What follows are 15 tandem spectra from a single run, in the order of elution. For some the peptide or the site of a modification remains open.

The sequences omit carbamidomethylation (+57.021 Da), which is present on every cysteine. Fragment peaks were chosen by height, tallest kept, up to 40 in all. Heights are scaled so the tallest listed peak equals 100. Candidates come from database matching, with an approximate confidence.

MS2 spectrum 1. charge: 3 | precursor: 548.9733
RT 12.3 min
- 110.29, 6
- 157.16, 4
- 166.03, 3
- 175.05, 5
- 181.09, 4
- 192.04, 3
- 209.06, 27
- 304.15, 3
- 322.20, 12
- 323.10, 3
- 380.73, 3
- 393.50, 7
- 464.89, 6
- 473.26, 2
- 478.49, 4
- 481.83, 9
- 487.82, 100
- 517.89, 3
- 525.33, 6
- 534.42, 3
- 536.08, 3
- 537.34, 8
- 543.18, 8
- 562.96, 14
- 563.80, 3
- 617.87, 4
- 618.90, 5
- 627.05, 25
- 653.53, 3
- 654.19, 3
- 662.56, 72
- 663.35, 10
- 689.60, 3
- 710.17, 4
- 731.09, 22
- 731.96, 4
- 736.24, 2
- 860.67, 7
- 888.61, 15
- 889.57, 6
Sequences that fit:
1) ALHAQGAHVALSGTRR [99%]
Chemical formula: C69H117N27O20
Monoisotopic mass: 1643.8968 Da
Precursor error: +0.8 ppm
Protein's organism: Methylorubrum extorquens
Residues whose order the peaks leave open: A1-L2, A7-A10, L11-R15
Identified fragments: 487.82 is y14+++, 662.56 is y13++, 627.05 is y12++, 731.09 is y14++, 562.96 is y11++, 322.20 is b3, 481.83 is y14-H2O+++, 543.18 is parent-H2O+++, 175.05 is y1, 534.42 is y10++, 304.15 is b3-H2O, 689.60 is y6

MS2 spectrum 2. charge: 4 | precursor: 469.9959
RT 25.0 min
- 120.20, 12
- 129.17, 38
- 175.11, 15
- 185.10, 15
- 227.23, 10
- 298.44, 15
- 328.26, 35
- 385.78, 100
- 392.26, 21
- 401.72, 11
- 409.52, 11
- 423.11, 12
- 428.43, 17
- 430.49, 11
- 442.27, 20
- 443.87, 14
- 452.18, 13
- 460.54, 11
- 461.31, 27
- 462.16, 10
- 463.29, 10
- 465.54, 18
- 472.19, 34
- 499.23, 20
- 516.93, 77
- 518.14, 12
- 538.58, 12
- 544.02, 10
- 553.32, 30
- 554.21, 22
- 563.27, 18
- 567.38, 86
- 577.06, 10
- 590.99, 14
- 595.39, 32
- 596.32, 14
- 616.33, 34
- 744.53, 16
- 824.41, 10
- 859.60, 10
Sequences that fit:
1) SLRDSGKTFDDRPNIR [99%]
Chemical formula: C78H129N27O27
Monoisotopic mass: 1875.9551 Da
Precursor error: -0.3 ppm
Residues whose order the peaks leave open: S1-D4, S5-G6, F9-D10, P13-I15
Identified fragments: 385.78 is y6++, 567.38 is y9++, 516.93 is y8++, 328.26 is y5++, 472.19 is b4, 616.33 is b6, 499.23 is y4, 465.54 is parent-H2O++++, 744.53 is b7, 175.11 is y1, 120.20 is immonium F, 423.11 is b8++, 460.54 is b12+++

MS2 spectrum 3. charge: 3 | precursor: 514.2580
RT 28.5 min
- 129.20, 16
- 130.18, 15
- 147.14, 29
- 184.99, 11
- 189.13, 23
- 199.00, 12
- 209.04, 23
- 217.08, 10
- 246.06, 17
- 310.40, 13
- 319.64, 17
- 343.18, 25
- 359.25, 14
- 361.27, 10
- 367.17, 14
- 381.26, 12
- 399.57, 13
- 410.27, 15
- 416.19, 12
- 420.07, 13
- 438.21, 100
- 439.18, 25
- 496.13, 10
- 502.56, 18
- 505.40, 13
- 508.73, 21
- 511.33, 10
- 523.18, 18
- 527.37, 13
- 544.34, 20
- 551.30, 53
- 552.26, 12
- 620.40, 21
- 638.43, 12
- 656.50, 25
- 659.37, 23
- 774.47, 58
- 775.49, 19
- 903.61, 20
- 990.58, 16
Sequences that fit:
1) HATGAISEDDGQLVK [99%]
Chemical formula: C64H105N19O25
Monoisotopic mass: 1539.7529 Da
Precursor error: -0.5 ppm
Protein's organism: Methylorubrum extorquens
Residues whose order the peaks leave open: H1-A2, T3-G4, G11-Q12
Identified fragments: 438.21 is b5, 774.47 is y7, 551.30 is b6, 147.14 is y1, 439.18 is b5 iso1, 209.04 is b2, 659.37 is y6, 544.34 is y5, 775.49 is y7 iso1, 246.06 is y2, 319.64 is b7++, 990.58 is y9, 367.17 is b4, 359.25 is y3, 638.43 is b7, 496.13 is y9++

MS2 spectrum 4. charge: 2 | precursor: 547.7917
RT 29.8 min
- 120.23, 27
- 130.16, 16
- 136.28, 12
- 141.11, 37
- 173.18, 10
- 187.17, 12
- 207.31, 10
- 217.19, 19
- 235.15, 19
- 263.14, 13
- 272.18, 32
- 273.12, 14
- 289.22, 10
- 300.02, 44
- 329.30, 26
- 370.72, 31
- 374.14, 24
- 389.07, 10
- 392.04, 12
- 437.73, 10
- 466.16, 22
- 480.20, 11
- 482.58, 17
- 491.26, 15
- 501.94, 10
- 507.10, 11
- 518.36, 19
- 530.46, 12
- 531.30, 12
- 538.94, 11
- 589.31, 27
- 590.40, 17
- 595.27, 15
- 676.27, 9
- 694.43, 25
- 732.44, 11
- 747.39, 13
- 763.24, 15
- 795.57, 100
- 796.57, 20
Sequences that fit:
1) LWTVEHGPR [99%]
Chemical formula: C50H75N15O13
Monoisotopic mass: 1093.5669 Da
Precursor error: +1.8 ppm
Residues whose order the peaks leave open: G7-R9
Identified fragments: 795.57 is y7, 300.02 is b2, 272.18 is y2 or a2, 329.30 is y3, 694.43 is y6, 466.16 is y4, 796.57 is y7 iso1, 491.26 is y8++, 595.27 is y5, 538.94 is parent-H2O++

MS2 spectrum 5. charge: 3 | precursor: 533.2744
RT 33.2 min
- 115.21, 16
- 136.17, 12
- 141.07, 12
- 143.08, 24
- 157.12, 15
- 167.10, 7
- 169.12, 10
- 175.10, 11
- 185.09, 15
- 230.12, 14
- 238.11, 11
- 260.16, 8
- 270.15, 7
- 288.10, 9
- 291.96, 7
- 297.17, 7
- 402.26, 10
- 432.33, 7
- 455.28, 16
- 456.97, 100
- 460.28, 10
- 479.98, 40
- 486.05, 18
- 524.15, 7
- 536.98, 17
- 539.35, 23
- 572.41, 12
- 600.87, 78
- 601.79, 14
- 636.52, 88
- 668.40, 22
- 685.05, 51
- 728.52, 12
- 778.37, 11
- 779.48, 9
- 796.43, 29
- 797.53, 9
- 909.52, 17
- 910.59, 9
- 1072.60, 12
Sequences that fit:
1) AASPAGAYLQEHQVR [99%]
Chemical formula: C69H108N22O22
Monoisotopic mass: 1596.8009 Da
Precursor error: +0.3 ppm
Residues whose order the peaks leave open: Q13-V14
Identified fragments: 456.97 is y12+++ or b10-H2O++, 636.52 is y11++, 600.87 is y10++, 685.05 is y12++, 479.98 is y13-H2O+++, 796.43 is y6, 143.08 is b2, 539.35 is y4, 668.40 is y5, 486.05 is y13+++, 536.98 is y8++, 909.52 is y7, 455.28 is b6 or y7++, 115.21 is a2, 157.12 is y1-H2O, 230.12 is b3, 572.41 is y9++, 1072.60 is y8, 136.17 is immonium Y, 728.52 is y13++, 175.10 is y1, 778.37 is y6-H2O, 402.26 is y3, 910.59 is y7 iso1, 797.53 is y6 iso1, 270.15 is y4++

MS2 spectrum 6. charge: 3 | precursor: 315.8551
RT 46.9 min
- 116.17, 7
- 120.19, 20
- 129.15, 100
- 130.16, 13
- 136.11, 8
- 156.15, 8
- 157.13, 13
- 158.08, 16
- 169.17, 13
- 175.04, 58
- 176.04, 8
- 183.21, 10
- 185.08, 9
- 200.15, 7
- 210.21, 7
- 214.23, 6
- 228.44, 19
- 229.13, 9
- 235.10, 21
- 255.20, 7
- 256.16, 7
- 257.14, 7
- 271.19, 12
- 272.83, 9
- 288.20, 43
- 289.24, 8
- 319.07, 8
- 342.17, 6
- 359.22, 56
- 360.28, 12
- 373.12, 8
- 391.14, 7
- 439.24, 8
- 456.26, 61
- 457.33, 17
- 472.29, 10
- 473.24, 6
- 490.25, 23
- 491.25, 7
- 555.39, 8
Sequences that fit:
1) DFKVPAIR [99%]
Chemical formula: C44H72N12O11
Monoisotopic mass: 944.5444 Da
Precursor error: -0.9 ppm
Residues whose order the peaks leave open: D1-K3
Identified fragments: 456.26 is y4, 175.04 is y1, 359.22 is y3, 288.20 is y2, 490.25 is b4, 235.10 is a2, 120.19 is immonium F, 228.44 is y4++ or y6+++, 457.33 is y4 iso1, 158.08 is y1-NH3, 157.13 is y1-H2O, 271.19 is y2-NH3, 360.28 is y3 iso1, 555.39 is y5, 439.24 is y4-NH3, 373.12 is b3-H2O, 491.25 is b4 iso1, 391.14 is b3

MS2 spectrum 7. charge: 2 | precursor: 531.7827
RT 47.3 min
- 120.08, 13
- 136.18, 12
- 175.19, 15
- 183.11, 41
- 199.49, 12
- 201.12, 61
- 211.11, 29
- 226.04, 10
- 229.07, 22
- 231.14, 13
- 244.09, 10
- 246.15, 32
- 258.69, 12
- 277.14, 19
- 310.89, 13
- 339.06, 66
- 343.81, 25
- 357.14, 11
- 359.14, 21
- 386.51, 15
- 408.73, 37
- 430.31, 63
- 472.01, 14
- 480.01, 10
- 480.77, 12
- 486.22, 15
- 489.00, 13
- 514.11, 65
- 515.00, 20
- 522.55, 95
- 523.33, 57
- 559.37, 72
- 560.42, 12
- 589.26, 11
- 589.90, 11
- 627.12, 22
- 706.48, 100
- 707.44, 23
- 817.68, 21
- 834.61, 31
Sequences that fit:
1) EVQFEAIAR [99%]
Chemical formula: C47H75N13O15
Monoisotopic mass: 1061.5506 Da
Precursor error: +0.3 ppm
Residues whose order the peaks leave open: E1-V2
Identified fragments: 706.48 is y6, 522.55 is parent-H2O++, 559.37 is y5, 430.31 is y4, 201.12 is a2, 246.15 is y2, 834.61 is y7, 211.11 is b2-H2O, 707.44 is y6 iso1, 229.07 is b2, 359.14 is y3, 486.22 is b4-H2O, 175.19 is y1, 120.08 is immonium F, 560.42 is y5 iso1, 357.14 is b3

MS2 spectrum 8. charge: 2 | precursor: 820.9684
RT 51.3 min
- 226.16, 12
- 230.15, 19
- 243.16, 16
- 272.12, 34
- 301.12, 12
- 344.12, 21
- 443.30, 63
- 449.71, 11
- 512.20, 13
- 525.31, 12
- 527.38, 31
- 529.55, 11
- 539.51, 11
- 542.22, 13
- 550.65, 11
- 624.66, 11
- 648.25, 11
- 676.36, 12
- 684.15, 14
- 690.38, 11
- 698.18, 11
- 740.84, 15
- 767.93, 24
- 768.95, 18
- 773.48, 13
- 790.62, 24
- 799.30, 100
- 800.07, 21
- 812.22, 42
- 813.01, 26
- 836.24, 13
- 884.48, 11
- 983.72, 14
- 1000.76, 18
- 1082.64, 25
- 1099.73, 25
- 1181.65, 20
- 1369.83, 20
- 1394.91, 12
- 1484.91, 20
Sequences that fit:
1) TQNVVVVQMITRPR [99%]
Chemical formula: C70H125N23O20S
Monoisotopic mass: 1639.9192 Da
Precursor error: +1.9 ppm
Protein's organism: Methylorubrum extorquens
Residues whose order the peaks leave open: T1-Q2, V7-Q8, M9-I10, T11-R12, P13-R14
Identified fragments: 443.30 is b4, 812.22 is parent-H2O++, 272.12 is y2, 1082.64 is y9-NH3, 1099.73 is y9, 344.12 is b3, 1369.83 is b12, 1181.65 is y10-NH3, 230.15 is b2, 1000.76 is y8, 542.22 is b5, 773.48 is y6, 512.20 is y4-NH3, 525.31 is b5-NH3, 1394.91 is y12-NH3, 884.48 is y7-NH3, 529.55 is y4, 550.65 is y9++

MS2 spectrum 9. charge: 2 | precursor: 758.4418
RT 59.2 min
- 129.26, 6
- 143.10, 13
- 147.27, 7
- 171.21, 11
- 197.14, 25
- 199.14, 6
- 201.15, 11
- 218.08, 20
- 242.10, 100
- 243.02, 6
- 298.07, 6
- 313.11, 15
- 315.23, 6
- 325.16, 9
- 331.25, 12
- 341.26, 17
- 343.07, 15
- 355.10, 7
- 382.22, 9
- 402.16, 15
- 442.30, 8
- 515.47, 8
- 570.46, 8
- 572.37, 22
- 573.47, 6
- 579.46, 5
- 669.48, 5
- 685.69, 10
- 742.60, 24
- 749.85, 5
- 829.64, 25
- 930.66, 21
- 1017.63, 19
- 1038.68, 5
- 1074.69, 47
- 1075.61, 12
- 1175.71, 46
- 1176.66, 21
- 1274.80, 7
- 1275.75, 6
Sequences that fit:
1) AAVVTGSTSGIGLAIAK [99%]
Chemical formula: C66H118N18O22
Monoisotopic mass: 1514.8668 Da
Precursor error: +1.5 ppm
Protein's organism: Methylorubrum extorquens
Residues whose order the peaks leave open: none
Identified fragments: 242.10 is b3, 1074.69 is y12, 1175.71 is y13, 829.64 is y9, 742.60 is y8, 572.37 is y6, 1176.66 is y13 iso1, 930.66 is y10, 218.08 is y2, 1017.63 is y11, 341.26 is b4, 402.16 is y4, 313.11 is a4 or y3-H2O, 143.10 is b2, 331.25 is y3, 1075.61 is y12 iso1, 201.15 is y2-NH3, 685.69 is y7, 442.30 is b5, 515.47 is y5, 147.27 is y1, 1274.80 is y14, 129.26 is y1-H2O, 1275.75 is y14 iso1, 573.47 is y6 iso1, 579.46 is y13-H2O++, 669.48 is b8-H2O

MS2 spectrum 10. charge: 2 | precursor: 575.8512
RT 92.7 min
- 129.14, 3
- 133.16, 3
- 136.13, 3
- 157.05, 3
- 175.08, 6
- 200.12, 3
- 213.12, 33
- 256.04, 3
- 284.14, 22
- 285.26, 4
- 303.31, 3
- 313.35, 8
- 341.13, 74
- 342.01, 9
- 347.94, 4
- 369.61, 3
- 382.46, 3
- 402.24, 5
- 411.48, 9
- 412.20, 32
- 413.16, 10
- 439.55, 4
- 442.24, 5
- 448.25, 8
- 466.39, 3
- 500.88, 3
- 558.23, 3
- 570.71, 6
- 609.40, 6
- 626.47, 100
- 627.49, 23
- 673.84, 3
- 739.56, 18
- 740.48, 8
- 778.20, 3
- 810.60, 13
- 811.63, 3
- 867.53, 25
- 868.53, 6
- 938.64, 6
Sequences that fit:
1) IAALLGALSGHK [40%]
2) RLVSHLRNR [10%]
More than one sequence is compatible with the scan.
Identified fragments, taking the likeliest candidate: 341.13 is y3, 867.53 is b10, 284.14 is y2, 810.60 is b9, 448.25 is y9++, 868.53 is b10 iso1, 157.05 is a2, 129.14 is y1-H2O, 811.63 is b9 iso1, 256.04 is b3

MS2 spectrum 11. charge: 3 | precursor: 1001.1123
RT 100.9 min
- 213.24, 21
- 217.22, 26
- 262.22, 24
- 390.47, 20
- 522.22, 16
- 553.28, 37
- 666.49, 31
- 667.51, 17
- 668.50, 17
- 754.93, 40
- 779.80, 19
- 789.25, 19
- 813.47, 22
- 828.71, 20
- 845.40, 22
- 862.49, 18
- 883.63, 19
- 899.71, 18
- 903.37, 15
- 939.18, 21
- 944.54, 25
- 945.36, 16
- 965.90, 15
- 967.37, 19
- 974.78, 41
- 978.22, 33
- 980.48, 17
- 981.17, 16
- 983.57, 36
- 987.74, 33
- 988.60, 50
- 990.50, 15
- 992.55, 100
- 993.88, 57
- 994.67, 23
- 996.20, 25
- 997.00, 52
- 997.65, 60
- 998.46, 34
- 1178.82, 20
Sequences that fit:
1) VIVACDAVCSSADQTYDAMMFLYQSR [90%]
Chemical formula: C127H197N33O43S4
Monoisotopic mass: 3000.3126 Da
Precursor error: +0.8 ppm
Residues whose order the peaks leave open: V1-I2, V3-V8, S10-T15, Y16-M19, S25-R26
Identified fragments: 988.60 is b9, 553.28 is y4, 666.49 is y5, 944.54 is y7, 262.22 is y2, 813.47 is y6, 213.24 is b2, 828.71 is b8, 390.47 is y3, 789.25 is b15++, 667.51 is y5 iso1, 945.36 is y7 iso1

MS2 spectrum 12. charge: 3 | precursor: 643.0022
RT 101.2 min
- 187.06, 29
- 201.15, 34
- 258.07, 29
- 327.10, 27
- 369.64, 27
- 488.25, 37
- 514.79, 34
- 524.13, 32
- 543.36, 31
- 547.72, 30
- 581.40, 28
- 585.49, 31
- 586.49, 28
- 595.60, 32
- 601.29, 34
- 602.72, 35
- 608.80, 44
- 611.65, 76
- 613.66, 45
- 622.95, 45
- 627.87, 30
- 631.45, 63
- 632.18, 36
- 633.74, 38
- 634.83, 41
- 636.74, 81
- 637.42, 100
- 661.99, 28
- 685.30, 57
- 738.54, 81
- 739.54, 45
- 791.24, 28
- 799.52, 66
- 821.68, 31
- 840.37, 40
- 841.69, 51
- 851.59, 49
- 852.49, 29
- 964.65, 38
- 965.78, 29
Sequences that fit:
1) ESIDNFDAALIHLLAER [99%]
Chemical formula: C85H135N23O28
Monoisotopic mass: 1925.9847 Da
Precursor error: +0.0 ppm
Residues whose order the peaks leave open: E1-I3, D4-N5, D7-A9, L14-R17
Identified fragments: 637.42 is parent-H2O+++, 738.54 is y6, 611.65 is y11++, 799.52 is y14++, 685.30 is y12++, 851.59 is y7, 739.54 is y6 iso1, 964.65 is y8, 488.25 is y4, 601.29 is y5, 595.60 is b11++, 852.49 is y7 iso1, 965.78 is y8 iso1, 369.64 is y10+++ or y6++

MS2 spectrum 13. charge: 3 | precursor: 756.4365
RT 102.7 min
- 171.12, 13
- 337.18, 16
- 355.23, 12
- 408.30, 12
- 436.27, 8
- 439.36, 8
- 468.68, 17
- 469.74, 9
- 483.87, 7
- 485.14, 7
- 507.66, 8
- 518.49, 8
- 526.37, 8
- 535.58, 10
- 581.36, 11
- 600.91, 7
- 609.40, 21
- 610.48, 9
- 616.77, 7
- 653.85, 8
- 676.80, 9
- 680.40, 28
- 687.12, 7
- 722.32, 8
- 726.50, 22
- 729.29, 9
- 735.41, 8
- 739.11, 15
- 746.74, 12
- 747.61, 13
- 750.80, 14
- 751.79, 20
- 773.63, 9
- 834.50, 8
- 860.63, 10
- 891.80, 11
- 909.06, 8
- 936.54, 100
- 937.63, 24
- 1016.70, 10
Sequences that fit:
1) VVPVIEAVAPGLSVPISIDTYK [60%]
Identified fragments: 936.54 is y8, 680.40 is a7, 937.63 is y8 iso1, 726.50 is y6, 609.40 is a6 or y11-H2O++, 468.68 is y8++, 750.80 is parent-H2O+++, 171.12 is a2, 860.63 is b9-H2O, 518.49 is y9++, 526.37 is y4, 507.66 is b11-H2O++, 616.77 is b13++

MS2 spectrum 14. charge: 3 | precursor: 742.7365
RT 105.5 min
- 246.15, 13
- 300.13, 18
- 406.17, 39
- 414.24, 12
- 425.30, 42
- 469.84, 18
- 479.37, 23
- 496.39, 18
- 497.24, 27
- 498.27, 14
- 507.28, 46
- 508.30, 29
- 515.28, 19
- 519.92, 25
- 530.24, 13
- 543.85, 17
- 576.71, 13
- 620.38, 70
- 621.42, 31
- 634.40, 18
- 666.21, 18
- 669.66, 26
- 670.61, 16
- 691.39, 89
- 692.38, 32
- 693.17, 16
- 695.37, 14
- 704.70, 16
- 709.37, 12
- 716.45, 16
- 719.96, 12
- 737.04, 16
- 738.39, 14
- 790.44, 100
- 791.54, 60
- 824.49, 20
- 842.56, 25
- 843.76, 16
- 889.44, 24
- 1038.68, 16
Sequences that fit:
1) GAATTLGGAAAPVLDAVVAITCAR [90%]
Chemical formula: C95H164N28O31S
Monoisotopic mass: 2225.1838 Da
Precursor error: +1.7 ppm
Protein's organism: Methylorubrum extorquens
Residues whose order the peaks leave open: G1-L6, G7-A11, P12-V13, L14-A16, A23-R24
Identified fragments: 790.44 is y7, 691.39 is y6, 620.38 is y5, 791.54 is y7 iso1, 507.28 is y4, 406.17 is y3, 692.38 is y6 iso1, 621.42 is y5 iso1, 497.24 is b6-H2O, 669.66 is b16++, 842.56 is b11, 519.92 is b13++, 889.44 is y8, 824.49 is b11-H2O, 515.28 is b6, 737.04 is parent-H2O+++, 1038.68 is b13, 843.76 is b11 iso1, 246.15 is y2

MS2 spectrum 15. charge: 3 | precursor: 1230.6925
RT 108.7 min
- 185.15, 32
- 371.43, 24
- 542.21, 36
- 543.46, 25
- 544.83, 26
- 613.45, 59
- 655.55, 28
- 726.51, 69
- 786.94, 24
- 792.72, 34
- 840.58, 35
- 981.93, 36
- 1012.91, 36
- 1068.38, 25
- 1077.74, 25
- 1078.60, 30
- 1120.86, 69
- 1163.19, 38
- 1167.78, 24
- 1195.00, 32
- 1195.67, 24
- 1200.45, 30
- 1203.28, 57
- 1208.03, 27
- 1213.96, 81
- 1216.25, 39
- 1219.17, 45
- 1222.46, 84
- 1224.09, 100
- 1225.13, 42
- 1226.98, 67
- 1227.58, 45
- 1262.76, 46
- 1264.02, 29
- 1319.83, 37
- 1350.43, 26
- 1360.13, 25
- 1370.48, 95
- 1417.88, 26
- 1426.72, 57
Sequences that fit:
1) AILEDIAILTNGQTISEDLGIKLENVSLPLLGQAK [60%]
Identified fragments: 726.51 is y7, 1426.72 is y27++ or b27++, 1012.91 is y29+++, 542.21 is b5, 840.58 is y16++, 185.15 is b2, 655.55 is b6, 1167.78 is b11

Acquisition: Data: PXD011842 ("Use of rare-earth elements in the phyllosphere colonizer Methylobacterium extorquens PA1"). Derived from Methylorubrum extorquens PA1. Recorded for this sample: strain: PA1; material: bacterial cells; setting: in planta (Arabidopsis thaliana phyllosphere). Proteins were subjected to digestion with trypsin. Fragmentation: HCD; instrument: Orbitrap Fusion. The fragment scans are low resolution (about ±0.5 m/z).